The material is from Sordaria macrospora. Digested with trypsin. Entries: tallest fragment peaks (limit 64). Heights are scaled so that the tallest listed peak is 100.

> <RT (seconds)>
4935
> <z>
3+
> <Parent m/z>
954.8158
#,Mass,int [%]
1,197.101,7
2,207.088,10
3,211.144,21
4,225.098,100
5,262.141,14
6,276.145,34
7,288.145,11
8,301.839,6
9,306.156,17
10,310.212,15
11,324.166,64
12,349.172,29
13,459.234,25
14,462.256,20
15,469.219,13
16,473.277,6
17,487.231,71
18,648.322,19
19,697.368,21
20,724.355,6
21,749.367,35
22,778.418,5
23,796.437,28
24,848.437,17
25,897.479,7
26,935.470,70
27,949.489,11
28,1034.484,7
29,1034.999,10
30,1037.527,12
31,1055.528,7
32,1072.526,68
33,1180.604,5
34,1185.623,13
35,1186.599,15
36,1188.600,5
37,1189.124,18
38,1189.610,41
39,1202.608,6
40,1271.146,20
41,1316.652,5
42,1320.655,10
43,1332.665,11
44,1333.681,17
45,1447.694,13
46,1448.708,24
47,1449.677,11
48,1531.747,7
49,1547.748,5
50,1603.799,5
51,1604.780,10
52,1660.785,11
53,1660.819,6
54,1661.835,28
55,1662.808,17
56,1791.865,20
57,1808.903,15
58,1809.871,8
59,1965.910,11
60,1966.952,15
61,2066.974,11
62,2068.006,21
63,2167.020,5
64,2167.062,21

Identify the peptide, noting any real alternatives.
#1 HSVYPIVTGTFGGVDFLHSVTGELSDK (almost certain)

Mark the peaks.
197.101 a2, 207.088 b2-H2O, 211.144 PI internal, 225.098 b2, 262.141 y2, 306.156 b3-H2O, 310.212 PIV internal, 324.166 b3, 349.172 y3, 459.234 y9-H2O²⁺, 462.256 y4, 469.219 b4-H2O, 473.277 VYPI internal, 487.231 b4, 648.322 y6, 697.368 b6, 724.355 y13²⁺, 749.367 y7, 778.418 b7-H2O, 796.437 b7, 848.437 y8, 897.479 b8, 935.470 y9, 1037.527 b10-H2O, 1072.526 y10, 1185.623 y11, 1188.600 y23²⁺, 1202.608 b11, 1316.652 b13, 1332.665 y12, 1447.694 y13, 1603.799 y15, 1660.819 y16, 2066.974 y20

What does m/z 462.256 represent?
The peak at m/z 462.256 is the ion y4, which here means the last 4 residues (LSDK), charge 1+.